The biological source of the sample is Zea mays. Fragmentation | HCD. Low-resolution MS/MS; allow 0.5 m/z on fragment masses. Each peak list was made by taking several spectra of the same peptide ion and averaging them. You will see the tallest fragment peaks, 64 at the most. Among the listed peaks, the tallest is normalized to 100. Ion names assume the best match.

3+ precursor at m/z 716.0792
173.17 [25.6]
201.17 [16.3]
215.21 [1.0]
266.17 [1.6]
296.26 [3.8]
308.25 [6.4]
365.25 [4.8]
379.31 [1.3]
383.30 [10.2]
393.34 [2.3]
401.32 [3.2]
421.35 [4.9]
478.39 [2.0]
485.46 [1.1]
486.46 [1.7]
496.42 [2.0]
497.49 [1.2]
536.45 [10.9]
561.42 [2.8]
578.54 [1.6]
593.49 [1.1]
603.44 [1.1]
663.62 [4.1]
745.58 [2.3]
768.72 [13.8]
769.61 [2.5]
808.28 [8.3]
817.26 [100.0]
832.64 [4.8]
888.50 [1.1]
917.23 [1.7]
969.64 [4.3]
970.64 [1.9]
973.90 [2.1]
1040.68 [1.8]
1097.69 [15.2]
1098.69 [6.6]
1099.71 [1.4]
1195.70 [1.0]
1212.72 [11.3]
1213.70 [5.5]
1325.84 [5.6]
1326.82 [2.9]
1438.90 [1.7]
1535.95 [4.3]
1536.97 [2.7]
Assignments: 561.42 = y5, 745.58 = y7 +AI, 832.64 = y8 +S, 969.64 = y9 +H, 1040.68 = y10 +A, 1097.69 = y11 +G, 1212.72 = y12 +N[+0.9840], 1325.84 = y13 +I, 663.62 = y13++, 1438.90 = y14 +I, 1535.95 = y15 +P, 768.72 = y15++, 817.26 = y16++ +P, 973.90 = y19++ +LSL, 201.17 = b2 +TV, 401.32 = b4 +LS, 808.28 = y16-H2O++, 296.26 = b3-H2O, 383.30 = b4-H2O, 173.17 = a2, 970.64 = y9 isotope, 1098.69 = y11 isotope, 1213.70 = y12 isotope, 1326.82 = y13 isotope, 1536.97 = y15 isotope
ID: TVLSLPPIIN[+0.9840]GAHSAITLATR, 0.99
Mods: deamidation on N10